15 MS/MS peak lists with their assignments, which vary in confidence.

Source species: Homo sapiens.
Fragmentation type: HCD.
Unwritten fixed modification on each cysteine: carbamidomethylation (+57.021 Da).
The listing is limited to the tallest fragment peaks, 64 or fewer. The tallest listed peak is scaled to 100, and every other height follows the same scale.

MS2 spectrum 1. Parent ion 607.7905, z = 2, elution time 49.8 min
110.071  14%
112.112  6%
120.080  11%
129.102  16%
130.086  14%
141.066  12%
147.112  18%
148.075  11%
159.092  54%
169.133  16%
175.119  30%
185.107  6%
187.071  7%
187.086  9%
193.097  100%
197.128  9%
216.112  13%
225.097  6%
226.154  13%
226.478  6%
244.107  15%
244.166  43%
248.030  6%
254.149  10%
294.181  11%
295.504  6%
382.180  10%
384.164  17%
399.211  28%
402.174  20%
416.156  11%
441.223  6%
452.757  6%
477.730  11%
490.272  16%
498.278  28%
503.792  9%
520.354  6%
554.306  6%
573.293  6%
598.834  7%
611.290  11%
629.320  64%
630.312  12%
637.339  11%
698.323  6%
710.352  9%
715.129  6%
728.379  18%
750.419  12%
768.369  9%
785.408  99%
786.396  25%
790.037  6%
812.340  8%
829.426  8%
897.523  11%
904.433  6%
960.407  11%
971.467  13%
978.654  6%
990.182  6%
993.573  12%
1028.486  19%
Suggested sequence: AN(deam)GWGVMVSHR, 0.99
Chemical formula: C52H79N17O15S
Calculated monoisotopic mass: 1213.5662 Da
Mass error: +0.2 ppm
Explained intensity: 36%
Cleavages seen: 7 of 10
Protein: Alpha-enolase (ENO1, P06733)
Order not fixed by the main ion series: A1-N2, G3-W4, S9-H10
Marked peaks: 785.408 (y_7); 629.320 (y_5); 159.092 (Imm-W); 175.119 (y_1); 498.278 (y_4); 399.211 (y_3); 728.379 (y_6); 110.071 (Imm-H); 477.730 (y_8-NH3^2); 416.156 (int(N(deam)GWG)); 382.180 (y_3-NH3); 187.071 (b_2)

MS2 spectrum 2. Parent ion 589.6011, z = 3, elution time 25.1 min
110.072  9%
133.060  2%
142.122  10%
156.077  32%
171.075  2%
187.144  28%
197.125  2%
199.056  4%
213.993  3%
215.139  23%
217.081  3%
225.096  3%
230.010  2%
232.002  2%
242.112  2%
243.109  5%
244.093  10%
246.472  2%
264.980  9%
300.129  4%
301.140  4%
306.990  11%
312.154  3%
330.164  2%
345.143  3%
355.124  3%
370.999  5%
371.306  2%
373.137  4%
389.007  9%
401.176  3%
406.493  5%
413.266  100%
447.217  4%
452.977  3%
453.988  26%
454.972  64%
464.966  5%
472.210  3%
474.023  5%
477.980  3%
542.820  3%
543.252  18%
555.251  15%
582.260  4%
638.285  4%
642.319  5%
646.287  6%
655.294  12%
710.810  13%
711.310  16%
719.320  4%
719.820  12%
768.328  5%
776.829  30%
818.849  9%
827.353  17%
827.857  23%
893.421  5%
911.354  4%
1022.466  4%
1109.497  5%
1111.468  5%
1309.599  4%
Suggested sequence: ITDQEASENHVAATGSH, 0.99
Chemical formula: C71H111N23O30
Calculated monoisotopic mass: 1765.7867 Da
Mass error: -3.0 ppm
Explained intensity: 52%
Cleavages seen: 14 of 16
Protein: Ribonucleases P/MRP protein subunit POP1 (POP1, Q99575)
Order not fixed by the main ion series: E5-A6, N9-H10
Marked peaks: 156.077 (y_1); 776.829 (y_15^2); 187.144 (a_2); 215.139 (b_2); 827.857 (y_16^2 isotope); 543.252 (y_6); 827.353 (y_16^2); 711.310 (y_14-NH3^2 isotope); 555.251 (y_11^2); 710.810 (y_14-NH3^2); 655.294 (y_13^2); 244.093 (int(DQ)); 818.849 (y_16-NH3^2); 110.072 (Imm-H); 646.287 (y_13-H2O^2); 893.421 (y_9); 768.328 (y_15-NH3^2); 642.319 (y_7); 243.109 (y_2); 1109.497 (y_11); 1309.599 (y_13); 300.129 (y_3); 447.217 (y_9^2); 373.137 (int(DQE)); 582.260 (y_12-NH3^2); 1022.466 (y_10); 719.320 (y_14^2); 401.176 (y_4); 312.154 (b_3-H2O); 472.210 (y_5); 225.096 (y_2-H2O); 217.081 (int(TD)); 355.124 (int(DQE-H2O)); 330.164 (b_3); 197.125 (b_2-H2O)

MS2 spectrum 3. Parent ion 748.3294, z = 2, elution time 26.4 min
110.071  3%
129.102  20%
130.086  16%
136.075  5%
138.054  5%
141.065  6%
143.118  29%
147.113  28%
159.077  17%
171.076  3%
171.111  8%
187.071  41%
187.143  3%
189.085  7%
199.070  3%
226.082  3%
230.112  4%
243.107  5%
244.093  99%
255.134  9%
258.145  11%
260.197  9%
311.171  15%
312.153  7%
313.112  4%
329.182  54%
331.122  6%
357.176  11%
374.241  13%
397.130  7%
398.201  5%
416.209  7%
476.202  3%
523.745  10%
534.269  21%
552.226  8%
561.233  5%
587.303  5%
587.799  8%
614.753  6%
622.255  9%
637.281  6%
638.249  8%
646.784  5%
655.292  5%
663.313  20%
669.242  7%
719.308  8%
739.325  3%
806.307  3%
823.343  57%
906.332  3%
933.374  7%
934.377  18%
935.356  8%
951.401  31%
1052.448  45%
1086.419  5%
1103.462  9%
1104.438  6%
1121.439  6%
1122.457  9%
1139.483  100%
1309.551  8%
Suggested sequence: GEGLSTQCECNIK, 0.99
Chemical formula: C58H98N18O24S2
Calculated monoisotopic mass: 1494.6443 Da
Mass error: -0.0 ppm
Explained intensity: 76%
Cleavages seen: 11 of 12
Protein: Desmoglein-3 (DSG3, P32926)
Order not fixed by the main ion series: G1-E2
Marked peaks: 1139.483 (y_9); 244.093 (b_3); 823.343 (y_6); 329.182 (a_4); 1052.448 (y_8); 187.071 (b_2); 951.401 (y_7); 143.118 (int(GL-CO)); 147.113 (y_1); 534.269 (y_4); 129.102 (y_1-H2O); 663.313 (y_5); 934.377 (y_7-NH3); 159.077 (a_2); 130.086 (y_1-NH3); 374.241 (y_3); 357.176 (b_4); 258.145 (int(GLS)); 260.197 (y_2); 1122.457 (y_9-NH3); 171.111 (int(GL)); 189.085 (int(ST)); 655.292 (y_11^2); 646.784 (y_11-NH3^2); 230.112 (int(TQ)); 226.082 (b_3-H2O); 171.076 (int(ST-H2O)); 476.202 (y_7^2); 739.325 (precursor-H2O^2)

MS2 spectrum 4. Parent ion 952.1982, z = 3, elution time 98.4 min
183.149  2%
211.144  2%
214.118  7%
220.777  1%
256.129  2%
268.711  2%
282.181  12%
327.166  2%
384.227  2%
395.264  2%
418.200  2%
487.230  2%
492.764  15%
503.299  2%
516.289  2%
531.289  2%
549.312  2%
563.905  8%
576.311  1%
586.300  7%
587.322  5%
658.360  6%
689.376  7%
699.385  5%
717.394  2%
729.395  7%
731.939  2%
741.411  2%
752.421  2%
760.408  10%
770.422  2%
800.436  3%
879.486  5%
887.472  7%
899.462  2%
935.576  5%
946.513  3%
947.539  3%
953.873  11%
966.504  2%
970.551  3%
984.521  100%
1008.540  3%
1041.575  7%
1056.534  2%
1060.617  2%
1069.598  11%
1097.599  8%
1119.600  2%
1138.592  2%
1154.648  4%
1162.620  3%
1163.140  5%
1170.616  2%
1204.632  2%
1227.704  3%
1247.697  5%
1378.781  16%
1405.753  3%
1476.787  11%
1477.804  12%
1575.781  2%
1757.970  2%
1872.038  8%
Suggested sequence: AAAFGLSVPNVHGALAPLAIPSAAAAAAAAGR, 0.90
Chemical formula: C128H208N38O36
Calculated monoisotopic mass: 2853.5613 Da
Mass error: +4.0 ppm
Explained intensity: 66%
Cleavages seen: 15 of 31
Order not fixed by the main ion series: S7-V8, P9-L15, P17-A19, A27-R32
Marked peaks: 984.521 (y_12); 1378.781 (y_16); 492.764 (y_12^2); 282.181 (int(LAP)); 1476.787 (b_16); 1069.598 (y_24^2); 1097.599 (y_13); 729.395 (y_9); 887.472 (y_11); 214.118 (b_3); 658.360 (y_8); 879.486 (b_19^2); 587.322 (y_7); 699.385 (b_8-H2O); 1247.697 (y_28^2); 1405.753 (b_15); 946.513 (precursor-NH3^3); 800.436 (y_10); 516.289 (y_6); 531.289 (b_6); 211.144 (int(PL)); 1757.970 (b_19); 717.394 (b_8); 966.504 (y_12-H2O); 418.200 (b_5); 183.149 (int(PL-CO)); 256.129 (int(PSA)); 503.299 (a_6); 395.264 (int(LAPL)); 327.166 (int(PSAA)); 549.312 (y_13^2); 576.311 (y_14-NH3^2)

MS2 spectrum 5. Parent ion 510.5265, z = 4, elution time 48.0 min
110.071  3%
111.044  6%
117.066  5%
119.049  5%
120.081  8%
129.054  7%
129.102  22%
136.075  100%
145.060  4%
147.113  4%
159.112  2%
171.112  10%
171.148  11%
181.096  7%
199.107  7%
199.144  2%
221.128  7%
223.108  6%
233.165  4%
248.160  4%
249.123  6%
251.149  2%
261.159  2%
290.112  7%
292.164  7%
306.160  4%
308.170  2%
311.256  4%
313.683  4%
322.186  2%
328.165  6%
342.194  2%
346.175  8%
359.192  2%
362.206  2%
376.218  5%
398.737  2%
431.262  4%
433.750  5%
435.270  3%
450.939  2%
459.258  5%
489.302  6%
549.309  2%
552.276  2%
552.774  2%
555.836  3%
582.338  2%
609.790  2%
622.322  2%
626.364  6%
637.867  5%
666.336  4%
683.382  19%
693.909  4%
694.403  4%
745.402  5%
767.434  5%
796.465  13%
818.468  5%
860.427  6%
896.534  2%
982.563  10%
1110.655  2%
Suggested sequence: YSTTTDFIKSVIGHLQTK, 0.90
Chemical formula: C92H147N23O29
Calculated monoisotopic mass: 2038.0735 Da
Mass error: +1.7 ppm
Explained intensity: 57%
Cleavages seen: 9 of 17
Protein: Isocitrate dehydrogenase [NAD] subunit beta, mitochondrial (IDH3B, O43837)
Order not fixed by the main ion series: Y1-I8, S10-V11
Marked peaks: 136.075 (Imm-Y); 129.102 (y_1-H2O); 683.382 (y_6); 796.465 (y_7); 982.563 (y_9); 171.112 (int(IG)); 120.081 (Imm-F); 489.302 (y_4); 223.108 (a_2); 626.364 (y_5); 376.218 (y_3); 313.683 (y_5^2); 248.160 (y_2); 147.113 (y_1); 233.165 (int(FI-CO)); 110.071 (Imm-H); 555.836 (y_10^2); 359.192 (y_3-NH3); 261.159 (int(FI)); 1110.655 (y_10); 342.194 (y_6^2); 308.170 (int(IGH)); 398.737 (y_7^2); 251.149 (int(HL))

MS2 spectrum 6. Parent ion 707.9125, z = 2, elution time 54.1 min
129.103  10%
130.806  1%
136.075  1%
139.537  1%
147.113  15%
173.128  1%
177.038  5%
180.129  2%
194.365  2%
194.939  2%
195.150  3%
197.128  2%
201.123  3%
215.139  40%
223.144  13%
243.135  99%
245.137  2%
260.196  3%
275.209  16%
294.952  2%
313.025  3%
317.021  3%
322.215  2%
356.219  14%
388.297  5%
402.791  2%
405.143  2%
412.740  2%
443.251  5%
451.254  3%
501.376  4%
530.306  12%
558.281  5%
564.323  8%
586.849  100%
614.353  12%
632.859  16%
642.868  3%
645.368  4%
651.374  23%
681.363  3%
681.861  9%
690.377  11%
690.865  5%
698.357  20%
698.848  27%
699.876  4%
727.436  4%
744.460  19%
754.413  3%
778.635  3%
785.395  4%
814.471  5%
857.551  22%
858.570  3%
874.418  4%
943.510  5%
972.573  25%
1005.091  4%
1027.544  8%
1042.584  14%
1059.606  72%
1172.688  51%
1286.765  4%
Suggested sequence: LEISDLNELLKK, 0.99
Chemical formula: C63H111N15O21
Calculated monoisotopic mass: 1413.8079 Da
Mass error: +1.8 ppm
Explained intensity: 73%
Cleavages seen: 11 of 11
Protein: Large ribosomal subunit protein bL12m (MRPL12, P52815)
Order not fixed by the main ion series: none
Marked peaks: 586.849 (y_10^2); 243.135 (b_2); 1059.606 (y_9); 1172.688 (y_10); 215.139 (a_2); 972.573 (y_8); 651.374 (y_11^2); 857.551 (y_7); 744.460 (y_6); 275.209 (y_2); 147.113 (y_1); 1042.584 (y_9-NH3); 356.219 (b_3); 530.306 (y_9^2); 129.103 (y_1-H2O); 1027.544 (b_9); 558.281 (b_5); 388.297 (y_3); 443.251 (b_4); 785.395 (b_7); 727.436 (y_6-NH3); 501.376 (y_4); 201.123 (int(IS)); 642.868 (y_11-NH3^2); 173.128 (int(IS-CO))

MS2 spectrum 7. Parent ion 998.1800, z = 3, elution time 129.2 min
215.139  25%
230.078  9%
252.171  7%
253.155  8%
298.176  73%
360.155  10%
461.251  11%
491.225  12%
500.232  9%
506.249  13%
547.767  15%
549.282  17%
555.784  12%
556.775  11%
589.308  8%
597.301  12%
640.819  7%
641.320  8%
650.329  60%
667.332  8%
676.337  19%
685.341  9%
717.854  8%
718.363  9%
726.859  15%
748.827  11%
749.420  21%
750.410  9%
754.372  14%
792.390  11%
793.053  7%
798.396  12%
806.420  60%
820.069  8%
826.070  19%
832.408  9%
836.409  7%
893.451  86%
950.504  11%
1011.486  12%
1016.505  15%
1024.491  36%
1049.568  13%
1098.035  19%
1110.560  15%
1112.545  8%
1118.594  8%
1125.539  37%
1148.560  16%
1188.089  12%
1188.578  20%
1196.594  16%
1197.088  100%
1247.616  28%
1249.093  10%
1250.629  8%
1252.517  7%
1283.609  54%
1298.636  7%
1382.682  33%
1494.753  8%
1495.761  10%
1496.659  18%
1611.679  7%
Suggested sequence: (carb)-LKLTTPTYGDLNHLVSATMSGVTTCLR, 0.65 or LK(carb)LTTPTYGDLNHLVSATMSGVTTCLR, 0.30
Positional isomers that this scan does not fully resolve.
Marked peaks (best match): 1197.088 (y_22^2); 893.451 (y_8); 650.329 (y_5); 806.420 (y_7); 1283.609 (y_12); 1125.539 (y_10); 1024.491 (y_9); 1382.682 (y_13); 1247.616 (y_23^2); 215.139 (int(LT)); 1188.578 (y_22-NH3^2); 1098.035 (y_20^2); 549.282 (y_4); 1148.560 (y_21^2); 1016.505 (y_19^2); 1188.089 (y_22-H2O^2); 1495.761 (y_14)

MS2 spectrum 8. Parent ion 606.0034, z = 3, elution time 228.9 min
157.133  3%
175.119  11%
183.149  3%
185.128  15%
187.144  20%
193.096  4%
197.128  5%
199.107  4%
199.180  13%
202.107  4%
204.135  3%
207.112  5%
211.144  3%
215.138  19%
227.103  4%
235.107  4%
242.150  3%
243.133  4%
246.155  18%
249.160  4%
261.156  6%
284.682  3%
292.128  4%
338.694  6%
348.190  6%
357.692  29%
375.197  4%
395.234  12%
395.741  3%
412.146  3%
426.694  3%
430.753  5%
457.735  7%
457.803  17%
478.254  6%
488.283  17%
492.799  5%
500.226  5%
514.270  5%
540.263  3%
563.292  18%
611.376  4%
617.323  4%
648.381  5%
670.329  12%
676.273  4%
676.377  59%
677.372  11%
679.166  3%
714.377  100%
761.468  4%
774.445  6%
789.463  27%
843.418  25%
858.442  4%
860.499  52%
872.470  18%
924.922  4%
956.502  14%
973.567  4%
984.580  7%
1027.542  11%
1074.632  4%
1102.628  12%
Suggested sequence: RATSFLLALEPELEAR, 0.99
Chemical formula: C81H134N22O25
Calculated monoisotopic mass: 1814.9890 Da
Mass error: -0.4 ppm
Explained intensity: 72%
Cleavages seen: 11 of 15
Protein: Dolichyl-diphosphooligosaccharide--protein glycosyltransferase subunit 1 (RPN1, P04843)
Order not fixed by the main ion series: R1-F5
Marked peaks: 714.377 (y_6); 676.377 (b_6); 860.499 (b_8); 357.692 (y_6^2); 789.463 (b_7); 843.418 (y_7); 215.138 (int(LE-CO)); 246.155 (y_2); 563.292 (b_5); 488.283 (y_4); 185.128 (int(LA)); 956.502 (y_8); 395.234 (b_7^2); 1102.628 (b_10); 175.119 (y_1); 1027.542 (y_9); 338.694 (b_6^2); 348.190 (int(SFL)); 207.112 (int(SF-CO)); 648.381 (a_6); 430.753 (b_8^2); 514.270 (y_9^2); 761.468 (a_7); 227.103 (int(EP)); 1074.632 (a_10); 235.107 (int(SF)); 199.107 (int(EP-CO)); 375.197 (y_3); 243.133 (int(LE)); 617.323 (y_5); 157.133 (int(LA-CO)); 540.263 (int(PELEA))

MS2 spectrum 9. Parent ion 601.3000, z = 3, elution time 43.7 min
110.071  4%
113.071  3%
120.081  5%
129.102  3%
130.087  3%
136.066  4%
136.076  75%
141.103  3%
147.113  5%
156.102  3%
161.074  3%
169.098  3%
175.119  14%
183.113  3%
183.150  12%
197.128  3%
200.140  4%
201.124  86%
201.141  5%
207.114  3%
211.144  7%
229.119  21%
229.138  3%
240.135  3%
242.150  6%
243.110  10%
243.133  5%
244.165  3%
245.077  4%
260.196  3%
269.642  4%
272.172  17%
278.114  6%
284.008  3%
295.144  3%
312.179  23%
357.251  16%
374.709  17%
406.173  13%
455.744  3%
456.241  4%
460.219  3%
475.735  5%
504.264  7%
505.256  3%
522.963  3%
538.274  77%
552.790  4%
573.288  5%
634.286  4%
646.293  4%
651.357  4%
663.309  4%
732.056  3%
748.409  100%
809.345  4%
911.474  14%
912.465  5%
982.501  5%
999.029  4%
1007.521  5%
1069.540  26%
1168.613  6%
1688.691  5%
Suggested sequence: DIYNQVSAYPLPEHR, 0.99
Chemical formula: C81H120N22O25
Calculated monoisotopic mass: 1800.8795 Da
Mass error: -0.7 ppm
Explained intensity: 74%
Cleavages seen: 10 of 14
Protein: WASH complex subunit 5 (WASHC5, Q12768)
Order not fixed by the main ion series: D1-I2, Y3-Q5, P12-E13
Marked peaks: 748.409 (y_6); 201.124 (a_2); 538.274 (y_4); 136.076 (Imm-Y); 1069.540 (y_9); 312.179 (y_2); 229.119 (b_2); 374.709 (y_6^2); 911.474 (y_7); 175.119 (y_1); 406.173 (int(YNQ)); 183.150 (int(PL-CO)); 243.110 (int(NQ)); 211.144 (int(PL)); 278.114 (int(YN)); 1168.613 (y_10); 982.501 (y_8); 110.071 (Imm-H); 634.286 (b_5); 269.642 (y_4^2); 651.357 (y_5); 456.241 (y_7^2)

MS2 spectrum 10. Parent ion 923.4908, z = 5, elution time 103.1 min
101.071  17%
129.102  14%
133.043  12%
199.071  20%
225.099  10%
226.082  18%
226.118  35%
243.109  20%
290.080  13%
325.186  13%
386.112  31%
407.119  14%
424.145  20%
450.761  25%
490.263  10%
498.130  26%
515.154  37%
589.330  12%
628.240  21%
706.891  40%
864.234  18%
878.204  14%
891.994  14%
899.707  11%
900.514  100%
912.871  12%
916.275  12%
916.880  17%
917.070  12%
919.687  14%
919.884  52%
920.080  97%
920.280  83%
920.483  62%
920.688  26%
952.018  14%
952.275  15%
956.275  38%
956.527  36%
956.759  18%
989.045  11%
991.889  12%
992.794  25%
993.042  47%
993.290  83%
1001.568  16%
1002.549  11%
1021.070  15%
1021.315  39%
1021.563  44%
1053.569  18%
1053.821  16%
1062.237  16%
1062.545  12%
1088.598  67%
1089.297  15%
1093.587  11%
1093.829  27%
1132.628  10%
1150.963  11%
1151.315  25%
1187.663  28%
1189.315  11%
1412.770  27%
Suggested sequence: QNCELFEQLGEYKFQNALLVRYTKKVPQVSTPTLVEVSR selected as M+1, 0.85
Chemical formula: C207H331N55O62S
Calculated monoisotopic mass: 4611.4159 Da
Explained intensity: 50%
Cleavages seen: 10 of 38
Protein: Albumin (ALB, P02768)
Order not fixed by the main ion series: Q1-N2, C3-L9, G10-K13, F14-V26, P27-Q28, P32-L34, E36-R39
Marked peaks: 900.514 (y_8); 920.080 (precursor-NH3^5 isotope); 920.280 (precursor-NH3^5 2nd isotope); 1088.598 (y_10); 920.483 (precursor-NH3^5 3rd isotope); 919.884 (precursor-NH3^5); 706.891 (y_13^2); 515.154 (b_4-NH3); 386.112 (b_3-NH3); 1187.663 (y_11); 1412.770 (y_13); 450.761 (y_8^2); 628.240 (b_5-NH3); 243.109 (b_2); 226.082 (b_2-NH3); 101.071 (a_1); 1001.568 (y_9); 919.687 (precursor-H2O^5); 325.186 (int(VPQ)); 991.889 (y_26^3); 589.330 (y_5); 133.043 (Imm-C(cam)); 1150.963 (y_30^3); 225.099 (b_2-H2O); 490.263 (y_4)

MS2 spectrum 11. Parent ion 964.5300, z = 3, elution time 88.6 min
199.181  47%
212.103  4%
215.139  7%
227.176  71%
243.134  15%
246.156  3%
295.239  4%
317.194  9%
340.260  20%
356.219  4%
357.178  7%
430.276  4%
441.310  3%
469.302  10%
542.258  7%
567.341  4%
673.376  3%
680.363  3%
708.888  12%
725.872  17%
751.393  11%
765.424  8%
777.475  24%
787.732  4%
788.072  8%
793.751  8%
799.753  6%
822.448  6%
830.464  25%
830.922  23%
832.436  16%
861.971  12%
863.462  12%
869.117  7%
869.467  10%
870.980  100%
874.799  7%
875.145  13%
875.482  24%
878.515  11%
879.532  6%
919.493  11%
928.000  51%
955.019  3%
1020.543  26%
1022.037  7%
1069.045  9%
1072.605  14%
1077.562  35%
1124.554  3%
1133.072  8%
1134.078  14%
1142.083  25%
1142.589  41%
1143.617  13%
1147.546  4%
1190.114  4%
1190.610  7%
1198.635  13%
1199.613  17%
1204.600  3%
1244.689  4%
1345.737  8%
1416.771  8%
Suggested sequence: (ac)-VKLLLENNANPNLATTAGHTPLHIAAR, 0.98
Chemical formula: C127H211N39O38
Calculated monoisotopic mass: 2890.5777 Da
Mass error: -3.3 ppm
Explained intensity: 70%
Cleavages seen: 18 of 26
Protein: Ankyrin-1 (ANK1, P16157)
Order not fixed by the main ion series: V1-L4, N8-A9, T16-A17, G18-H19, P21-L22, A26-R27
Marked peaks: 870.980 (y_17^2); 227.176 (int(LL)); 928.000 (y_18^2); 199.181 (int(LL-CO)); 1142.589 (y_22^2 isotope); 1077.562 (y_21^2); 1020.543 (y_20^2); 1142.083 (y_22^2); 777.475 (y_7); 340.260 (int(LLL)); 243.134 (int(LE)); 1072.605 (y_10); 1198.635 (y_23^2); 861.971 (y_17-H2O^2); 708.888 (y_14^2); 878.515 (y_8); 919.493 (y_18-NH3^2); 469.302 (int(LLLE)); 1069.045 (y_21-NH3^2); 317.194 (y_3); 1133.072 (y_22-H2O^2); 765.424 (y_15^2); 1416.771 (y_14); 1345.737 (y_13); 215.139 (int(LE-CO)); 357.178 (int(LEN)); 1190.610 (y_23-NH3^2 isotope); 822.448 (y_16^2); 356.219 (int(LLE)); 430.276 (y_4); 567.341 (y_5); 1244.689 (y_12); 1190.114 (y_23-NH3^2); 212.103 (int(NP)); 955.019 (y_19-NH3^2); 246.156 (y_2); 673.376 (y_13^2)

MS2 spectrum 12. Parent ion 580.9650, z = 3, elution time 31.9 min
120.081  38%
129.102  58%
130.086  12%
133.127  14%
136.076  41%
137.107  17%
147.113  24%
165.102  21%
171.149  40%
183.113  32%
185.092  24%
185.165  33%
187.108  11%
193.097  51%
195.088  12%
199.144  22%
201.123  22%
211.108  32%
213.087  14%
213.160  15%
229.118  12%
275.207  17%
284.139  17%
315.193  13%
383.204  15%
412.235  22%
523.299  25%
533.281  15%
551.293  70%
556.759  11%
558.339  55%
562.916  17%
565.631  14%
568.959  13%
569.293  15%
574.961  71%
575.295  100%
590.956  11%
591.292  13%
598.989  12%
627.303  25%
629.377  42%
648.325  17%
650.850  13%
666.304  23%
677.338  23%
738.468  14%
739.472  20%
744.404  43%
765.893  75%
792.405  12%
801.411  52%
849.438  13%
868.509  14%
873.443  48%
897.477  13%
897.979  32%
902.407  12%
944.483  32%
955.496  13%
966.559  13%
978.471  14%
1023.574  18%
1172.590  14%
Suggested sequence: (ac)-PATEKDLAEDAPWKK, 0.99
Chemical formula: C78H121N19O26
Calculated monoisotopic mass: 1739.8730 Da
Mass error: +0.1 ppm
Explained intensity: 55%
Cleavages seen: 11 of 14
Protein: Filamin-A (FLNA, P21333)
Order not fixed by the main ion series: T3-E4, D6-L7, P12-W13
Marked peaks: 575.295 (precursor-H2O^3 isotope); 765.893 (y_13^2); 574.961 (precursor-H2O^3); 129.102 (y_1-H2O); 558.339 (y_4); 801.411 (y_14^2); 193.097 (b_2-H2O); 873.443 (y_7); 744.404 (y_6); 629.377 (y_5); 183.113 (a_2); 944.483 (y_8); 211.108 (b_2); 147.113 (y_1); 666.304 (b_6-H2O); 412.235 (int(PWK)); 201.123 (int(DL-CO)); 284.139 (int(PW)); 275.207 (y_2); 569.293 (b_5); 1172.590 (y_10); 315.193 (y_5^2); 650.850 (y_11^2); 229.118 (int(DL)); 792.405 (y_14-H2O^2); 130.086 (y_1-NH3); 556.759 (b_10^2)

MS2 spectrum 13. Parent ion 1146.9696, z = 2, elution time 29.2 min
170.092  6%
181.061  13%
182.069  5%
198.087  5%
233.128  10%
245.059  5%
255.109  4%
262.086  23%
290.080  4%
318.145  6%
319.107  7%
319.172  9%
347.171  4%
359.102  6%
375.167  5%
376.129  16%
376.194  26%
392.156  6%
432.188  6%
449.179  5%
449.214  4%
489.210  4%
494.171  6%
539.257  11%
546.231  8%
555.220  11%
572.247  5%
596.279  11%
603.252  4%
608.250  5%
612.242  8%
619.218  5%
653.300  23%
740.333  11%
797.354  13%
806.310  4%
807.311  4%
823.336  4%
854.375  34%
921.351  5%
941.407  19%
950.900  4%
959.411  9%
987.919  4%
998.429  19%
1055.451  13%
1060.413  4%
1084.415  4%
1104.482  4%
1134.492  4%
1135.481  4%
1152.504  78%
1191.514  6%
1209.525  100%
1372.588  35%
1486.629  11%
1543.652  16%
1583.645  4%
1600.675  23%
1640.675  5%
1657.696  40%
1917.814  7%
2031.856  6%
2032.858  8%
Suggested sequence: NM(ox)GGPYGGGNYGPGGSGGSGGYGGRS, 0.99
Chemical formula: C93H133N31O36S
Calculated monoisotopic mass: 2291.9250 Da
Mass error: -0.2 ppm
Explained intensity: 87%
Cleavages seen: 21 of 25
Protein: Heterogeneous nuclear ribonucleoproteins A2/B1 (HNRNPA2B1, P22626)
Order not fixed by the main ion series: N1-M2, P5-Y6, G24-S26
Marked peaks: 1209.525 (y_15); 1152.504 (y_14); 1657.696 (y_20); 1372.588 (y_16); 854.375 (y_10); 376.194 (y_4); 262.086 (b_2); 653.300 (y_7); 1600.675 (y_19); 941.407 (y_11); 998.429 (y_12); 376.129 (b_4); 1543.652 (y_18); 797.354 (y_9); 1055.451 (y_13); 596.279 (y_6); 740.333 (y_8); 1486.629 (y_17); 539.257 (y_5); 319.172 (y_3); 959.411 (y_22^2); 2032.858 (y_24 isotope); 546.231 (int(PYGGGN)); 1917.814 (y_22); 319.107 (b_3); 1191.514 (y_15-H2O); 318.145 (int(GPY)); 432.188 (int(NYGP)); 392.156 (int(GGNY)); 2031.856 (y_24); 359.102 (b_4-NH3); 619.218 (b_6-NH3); 245.059 (b_2-NH3); 921.351 (b_10); 198.087 (b_2-CH4SO); 375.167 (int(GGPY)); 1640.675 (y_20-NH3); 572.247 (b_6-CH4SO); 255.109 (b_3-CH4SO); 1084.415 (b_11); 1134.492 (y_14-H2O); 1135.481 (y_14-NH3); 950.900 (y_22-NH3^2); 807.311 (b_9); 987.919 (y_23^2); 1583.645 (y_19-NH3)

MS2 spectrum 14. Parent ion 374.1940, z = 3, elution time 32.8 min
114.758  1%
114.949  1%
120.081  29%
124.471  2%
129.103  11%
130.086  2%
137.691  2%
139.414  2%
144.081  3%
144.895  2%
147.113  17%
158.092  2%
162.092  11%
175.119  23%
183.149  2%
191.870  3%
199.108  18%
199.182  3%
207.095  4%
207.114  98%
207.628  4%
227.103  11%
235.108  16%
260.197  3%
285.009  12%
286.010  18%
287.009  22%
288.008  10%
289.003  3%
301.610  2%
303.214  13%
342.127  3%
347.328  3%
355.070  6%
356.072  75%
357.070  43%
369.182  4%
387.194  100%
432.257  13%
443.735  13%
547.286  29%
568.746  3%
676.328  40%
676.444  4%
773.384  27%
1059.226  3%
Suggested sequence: SFLPEDEKR, 0.99
Chemical formula: C49H77N13O17
Calculated monoisotopic mass: 1119.5560 Da
Mass error: +3.7 ppm
Explained intensity: 61%
Cleavages seen: 7 of 8
Protein: Adenosine deaminase (ADA, P00813)
Order not fixed by the main ion series: S1-F2
Marked peaks: 387.194 (y_6^2); 207.114 (a_2); 676.328 (y_5); 547.286 (y_4); 120.081 (Imm-F); 773.384 (y_6); 175.119 (y_1); 199.108 (int(PE-CO)); 235.108 (b_2); 432.257 (y_3); 303.214 (y_2); 443.735 (y_7^2); 227.103 (int(PE)); 207.628 (y_3-H2O^2); 158.092 (y_1-NH3)

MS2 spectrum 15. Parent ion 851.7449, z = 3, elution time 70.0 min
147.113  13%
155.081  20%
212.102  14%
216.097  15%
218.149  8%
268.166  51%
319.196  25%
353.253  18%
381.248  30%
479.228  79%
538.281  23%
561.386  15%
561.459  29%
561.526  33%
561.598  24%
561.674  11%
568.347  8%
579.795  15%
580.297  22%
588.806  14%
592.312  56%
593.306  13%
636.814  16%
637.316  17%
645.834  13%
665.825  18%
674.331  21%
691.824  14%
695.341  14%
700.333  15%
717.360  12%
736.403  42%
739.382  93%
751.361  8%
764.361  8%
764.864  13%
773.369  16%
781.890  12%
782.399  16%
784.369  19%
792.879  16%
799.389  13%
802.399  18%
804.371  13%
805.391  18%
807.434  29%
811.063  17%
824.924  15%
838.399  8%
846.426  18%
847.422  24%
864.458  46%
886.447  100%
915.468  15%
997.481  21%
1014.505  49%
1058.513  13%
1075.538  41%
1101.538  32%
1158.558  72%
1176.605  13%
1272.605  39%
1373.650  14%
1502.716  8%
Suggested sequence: GPGILSMANAGPNTNGSQFFICTAK, 0.99
Chemical formula: C110H173N31O35S2
Calculated monoisotopic mass: 2552.2152 Da
Mass error: -0.9 ppm
Explained intensity: 49%
Cleavages seen: 15 of 24
Protein: Peptidyl-prolyl cis-trans isomerase A (PPIA, P62937)
Order not fixed by the main ion series: G1-P2, I4-G11, P12-N13
Marked peaks: 886.447 (y_7); 739.382 (y_6); 479.228 (y_4); 1158.558 (y_10); 592.312 (y_5); 268.166 (int(PGI)); 1014.505 (y_8); 1272.605 (y_11); 1101.538 (y_9); 381.248 (int(PGIL)); 319.196 (y_3); 997.481 (y_8-NH3); 155.081 (b_2); 784.369 (y_14-NH3^2); 792.879 (y_14^2); 216.097 (int(NT)); 212.102 (b_3); 1373.650 (y_12); 147.113 (y_1); 218.149 (y_2)